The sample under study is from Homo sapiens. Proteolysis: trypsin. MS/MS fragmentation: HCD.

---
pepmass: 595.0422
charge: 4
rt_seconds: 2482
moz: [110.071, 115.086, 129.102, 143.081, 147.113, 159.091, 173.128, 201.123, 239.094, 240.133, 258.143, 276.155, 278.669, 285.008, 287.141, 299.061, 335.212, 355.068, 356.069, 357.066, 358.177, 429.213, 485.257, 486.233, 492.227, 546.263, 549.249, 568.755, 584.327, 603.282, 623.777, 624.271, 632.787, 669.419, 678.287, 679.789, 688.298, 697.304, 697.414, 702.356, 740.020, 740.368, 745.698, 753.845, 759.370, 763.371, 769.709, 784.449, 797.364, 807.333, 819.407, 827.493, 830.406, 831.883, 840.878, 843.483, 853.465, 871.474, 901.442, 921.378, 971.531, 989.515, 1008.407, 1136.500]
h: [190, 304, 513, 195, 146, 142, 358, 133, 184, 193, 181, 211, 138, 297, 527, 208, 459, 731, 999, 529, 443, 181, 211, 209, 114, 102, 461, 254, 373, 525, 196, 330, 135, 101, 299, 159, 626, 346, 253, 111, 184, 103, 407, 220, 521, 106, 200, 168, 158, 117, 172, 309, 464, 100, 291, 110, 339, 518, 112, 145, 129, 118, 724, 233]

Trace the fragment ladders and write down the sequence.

A precursor at m/z 595.0422 with charge 4+ means a neutral mass of 2376.140 Da.

The y series goes from the C-terminus, and its starting value is water plus a proton (19.018):
y1 147.113: +128.095 = K
y2 276.155: +129.042 = E
y4 492.227: +216.072 = tentatively D + T, or E + S, order unknown
y5 549.249: +57.022 = G
y6 678.287: +129.038 = E
y7 807.333: +129.046 = E
y8 921.378: +114.045 = N
y9 1008.407: +87.029 = S
y10 1136.500: +128.093 = K
Remainder from the last y ion to MH+: 1240.65 = a stretch that the mass alone does not identify

b series | from N-terminus | start H+ (1.007):
b2 143.081: +142.074 = a gap consistent with A + A
b4 485.257: +342.176 = tentatively R + W, order unknown
b5 584.327: +99.070 = V
b6 697.414: +113.087 = L/I
b7 784.449: +87.035 = S
b8 871.474: +87.025 = S

From b 871.474, y 1136.500 and the neutral mass: 370.18 = a stretch that the mass alone does not identify

So far the sequence reads [gap 142.074][gap 342.176]VLSS[gap 370.18]KSNEEG[gap 216.072]EK, with masses in place of the unread parts. L stands for leucine or isoleucine, which have the same mass.

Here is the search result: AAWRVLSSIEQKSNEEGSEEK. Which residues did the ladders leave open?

- AA: calculated 142.074, observed 142.074
- WR: calculated 342.180, observed 342.176
- IEQ: calculated 370.185, observed 370.18
- SE: calculated 216.075, observed 216.072
Peptide mass: 2376.156 Da (calculated).

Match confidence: secure, 99%
What each peak is:
ion	m/z
a(2)	115.086
y(1)-H2O	129.102
b(2)	143.081
y(1)	147.113
imm. W	159.091
LS-CO internal	173.128
LS internal	201.123
y(2)-H2O	258.143
y(2)	276.155
b(4)	485.257
y(4)	492.227
y(5)	549.249
y(10) 2+	568.755
b(5)	584.327
y(11)-H2O 2+	623.777
y(11)-NH3 2+	624.271
y(11) 2+	632.787
a(6)	669.419
y(6)	678.287
y(12)-H2O 2+	688.298
y(12) 2+	697.304
b(6)	697.414
y(19) 3+	745.698
y(13) 2+	753.845
b(7)	784.449
y(14) 2+	797.364
y(7)	807.333
y(15) 2+	840.878
a(8)	843.483
b(8)-H2O	853.465
b(8)	871.474
y(8)	921.378
y(9)	1008.407
y(10)	1136.500